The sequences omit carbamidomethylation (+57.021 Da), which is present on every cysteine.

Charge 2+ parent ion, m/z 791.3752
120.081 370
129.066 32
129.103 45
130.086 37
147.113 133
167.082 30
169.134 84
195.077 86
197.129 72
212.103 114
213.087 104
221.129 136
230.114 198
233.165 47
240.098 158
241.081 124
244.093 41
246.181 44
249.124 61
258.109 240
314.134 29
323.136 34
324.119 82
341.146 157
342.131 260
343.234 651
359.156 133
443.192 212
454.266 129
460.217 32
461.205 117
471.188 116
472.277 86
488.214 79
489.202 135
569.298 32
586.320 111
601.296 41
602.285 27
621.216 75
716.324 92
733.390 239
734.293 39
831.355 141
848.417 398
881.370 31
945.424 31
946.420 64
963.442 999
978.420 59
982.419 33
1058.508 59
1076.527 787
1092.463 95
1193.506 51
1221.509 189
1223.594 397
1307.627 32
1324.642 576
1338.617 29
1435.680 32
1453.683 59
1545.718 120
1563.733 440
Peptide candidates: {"QETFLDDFNEPVK": "99%"}
Formula: C71H104N16O25
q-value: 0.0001
Taxon: Trichoplusia ni
Measured neutral mass: 1580.736 Da
Residues whose order the peaks leave open: none
Peaks accounted for: y1 +K 147.113, y2 +V 246.181, y3 +P 343.234, y4 +E 472.277, y5 +N 586.320, y6 +F 733.390, y7 +D 848.417, y8 +D 963.442, y9 +L 1076.527, y10 +F 1223.594, y11 +T 1324.642, y12 +E 1453.683, b2 +QE 258.109, b3 +T 359.156, y1-H2O 129.103, y1-NH3 130.086, y4-H2O 454.266, y5-NH3 569.298, y8-H2O 945.424, y8-NH3 946.420, y9-H2O 1058.508, y11-NH3 1307.627, y12-H2O 1435.680, b2-H2O 240.098, b2-NH3 241.081, b3-H2O 341.146, b3-NH3 342.131, b4-H2O 488.214, b4-NH3 489.202, b5-H2O 601.296, b5-NH3 602.285, b6-H2O 716.324, b7-H2O 831.355, b8-H2O 978.420, b9-H2O 1092.463, b10-H2O 1221.509, a2 230.114, internal-PV-CO 169.134, internal-PV 197.129, internal-TF-CO 221.129, internal-NE 244.093, internal-TF 249.124, imm(F) 120.081

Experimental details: The study's record names Spodoptera frugiperda and Trichoplusia ni. Recorded for this sample: strain: High Five; material: cells; extract: tryptic peptides, high pH reversed-phase prefractionated; method: MaxQuant Andromeda peak list, HCD FTMS. Enzyme used for proteolysis: trypsin. Peaks come from MaxQuant's processed lists, in which most multiply charged fragments are given as 1+.